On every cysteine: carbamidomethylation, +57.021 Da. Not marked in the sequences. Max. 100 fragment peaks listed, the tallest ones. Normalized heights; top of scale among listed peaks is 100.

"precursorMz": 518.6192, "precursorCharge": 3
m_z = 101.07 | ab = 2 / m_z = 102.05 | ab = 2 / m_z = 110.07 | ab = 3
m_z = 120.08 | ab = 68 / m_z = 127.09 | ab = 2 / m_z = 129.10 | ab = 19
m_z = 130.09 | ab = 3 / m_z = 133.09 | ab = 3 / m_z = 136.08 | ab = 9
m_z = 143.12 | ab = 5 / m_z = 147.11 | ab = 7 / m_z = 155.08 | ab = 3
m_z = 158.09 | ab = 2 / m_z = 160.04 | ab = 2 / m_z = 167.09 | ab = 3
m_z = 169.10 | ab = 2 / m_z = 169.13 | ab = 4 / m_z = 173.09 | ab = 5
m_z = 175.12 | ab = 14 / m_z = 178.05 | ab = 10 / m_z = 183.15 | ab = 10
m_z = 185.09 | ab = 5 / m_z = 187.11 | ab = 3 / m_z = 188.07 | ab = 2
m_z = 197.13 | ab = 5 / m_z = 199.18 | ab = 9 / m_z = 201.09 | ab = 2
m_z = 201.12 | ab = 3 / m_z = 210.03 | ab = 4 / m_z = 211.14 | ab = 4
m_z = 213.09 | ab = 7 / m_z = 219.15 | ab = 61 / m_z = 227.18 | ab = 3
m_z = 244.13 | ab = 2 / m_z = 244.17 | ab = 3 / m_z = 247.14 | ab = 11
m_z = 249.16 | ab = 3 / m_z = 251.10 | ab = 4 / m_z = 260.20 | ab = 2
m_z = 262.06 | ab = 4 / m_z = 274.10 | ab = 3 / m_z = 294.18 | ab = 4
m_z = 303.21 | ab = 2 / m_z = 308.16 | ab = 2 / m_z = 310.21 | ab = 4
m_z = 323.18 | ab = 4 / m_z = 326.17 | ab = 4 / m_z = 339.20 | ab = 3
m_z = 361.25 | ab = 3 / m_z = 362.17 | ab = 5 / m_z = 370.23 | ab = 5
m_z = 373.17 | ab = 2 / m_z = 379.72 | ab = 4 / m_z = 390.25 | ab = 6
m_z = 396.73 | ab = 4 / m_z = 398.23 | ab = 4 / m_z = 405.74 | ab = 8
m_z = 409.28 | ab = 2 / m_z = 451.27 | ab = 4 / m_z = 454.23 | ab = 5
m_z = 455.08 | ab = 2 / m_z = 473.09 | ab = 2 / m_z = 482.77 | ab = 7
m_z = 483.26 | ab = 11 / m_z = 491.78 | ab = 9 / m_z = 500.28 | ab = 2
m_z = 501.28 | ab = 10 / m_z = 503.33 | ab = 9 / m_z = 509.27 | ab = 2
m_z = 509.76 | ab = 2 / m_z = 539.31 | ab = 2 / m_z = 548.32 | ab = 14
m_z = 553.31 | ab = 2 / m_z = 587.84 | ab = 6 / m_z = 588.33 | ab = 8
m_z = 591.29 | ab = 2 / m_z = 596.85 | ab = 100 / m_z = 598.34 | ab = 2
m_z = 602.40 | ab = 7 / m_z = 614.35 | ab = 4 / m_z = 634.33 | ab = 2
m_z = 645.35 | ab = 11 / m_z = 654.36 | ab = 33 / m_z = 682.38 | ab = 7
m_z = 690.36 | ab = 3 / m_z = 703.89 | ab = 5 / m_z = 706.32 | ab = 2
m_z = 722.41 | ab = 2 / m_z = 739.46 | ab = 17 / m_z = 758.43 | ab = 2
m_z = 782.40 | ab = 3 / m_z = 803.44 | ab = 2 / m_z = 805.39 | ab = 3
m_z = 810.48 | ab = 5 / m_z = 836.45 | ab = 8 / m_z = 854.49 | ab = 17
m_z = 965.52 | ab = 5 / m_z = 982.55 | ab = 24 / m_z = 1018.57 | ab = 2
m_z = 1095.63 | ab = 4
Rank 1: FVDPIQDHVLSKR
Confidence: high, 99%
Formula: C70H112N20O20
Error: -0.3 ppm
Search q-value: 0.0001
Protein match: Afadin (Afdn, Q9QZQ1)
Position in protein: 499-511
Protein's organism: Mus musculus
Precursor neutral mass: 1552.836 Da
Annotated peaks: {"y1": 175.12, "y2": 303.21, "y3": 390.25, "y4": 503.33, "y5": 602.40, "y6": 739.46, "y6++": 370.23, "y7": 854.49, "y8": 982.55, "y8++": 491.78, "y9": 1095.63, "y9++": 548.32, "y10++": 596.85, "y10+++": 398.23, "y11++": 654.36, "y12++": 703.89, "b2": 247.14, "b3": 362.17, "y1-NH3": 158.09, "y8-NH3": 965.52, "y8-H2O++": 482.77, "y8-NH3++": 483.26, "y9-H2O++": 539.31, "y10-H2O++": 587.84, "y10-NH3++": 588.33, "y11-H2O++": 645.35, "a2": 219.15, "PI-CO internal": 183.15, "DP-CO internal": 185.09, "LS internal": 201.12, "PI internal": 211.14, "DP internal": 213.09, "DPI internal": 326.17, "PIQ internal": 339.20, "DPIQ internal": 454.23, "PIQDH internal": 591.29, "PIQDHV internal": 690.36, "Imm-Q": 101.07, "Imm-H": 110.07, "Imm-F": 120.08}

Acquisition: The sample derives from Mus musculus. Sample conditions: material: keratinocytes; genotype: Cre-inducible TurboID-MAP3K1 transgenic. Protein digestion was performed with trypsin. Peptides were fragmented with HCD and the spectra were recorded on Orbitrap Eclipse.